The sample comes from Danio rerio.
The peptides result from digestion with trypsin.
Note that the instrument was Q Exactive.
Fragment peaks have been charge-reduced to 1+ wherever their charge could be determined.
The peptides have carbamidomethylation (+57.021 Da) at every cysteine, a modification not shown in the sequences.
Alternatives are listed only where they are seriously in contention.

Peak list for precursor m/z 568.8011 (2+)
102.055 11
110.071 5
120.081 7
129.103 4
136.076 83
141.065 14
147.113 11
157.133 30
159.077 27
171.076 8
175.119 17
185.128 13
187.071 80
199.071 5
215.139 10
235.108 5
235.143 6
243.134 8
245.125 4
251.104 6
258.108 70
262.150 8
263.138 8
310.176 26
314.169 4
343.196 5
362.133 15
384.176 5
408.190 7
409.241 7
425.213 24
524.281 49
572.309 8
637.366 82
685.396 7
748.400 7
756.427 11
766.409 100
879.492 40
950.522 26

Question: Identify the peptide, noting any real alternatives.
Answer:
* GEALEIVYSR, probability 0.99

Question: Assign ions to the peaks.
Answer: 766.409 y6; 136.076 immonium Y; 637.366 y5; 187.071 b2; 258.108 b3; 524.281 y4; 879.492 y7; 157.133 int AL-CO; 159.077 a2; 950.522 y8; 425.213 y3; 175.119 y1; 185.128 int AL; 102.055 immonium E; 215.139 int LE-CO; 243.134 int LE; 262.150 y2; 263.138 int VY; 748.400 y6-H2O; 408.190 y3-NH3; 251.104 int YS; 235.143 int VY-CO; 245.125 y2-NH3; 314.169 int EAL

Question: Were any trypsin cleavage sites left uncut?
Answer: No missed sites.

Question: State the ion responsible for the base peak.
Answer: For m/z 766.409, the assignment is y6: the last 6 residues (EIVYSR), charge 1+.

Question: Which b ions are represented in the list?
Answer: b2 and b3.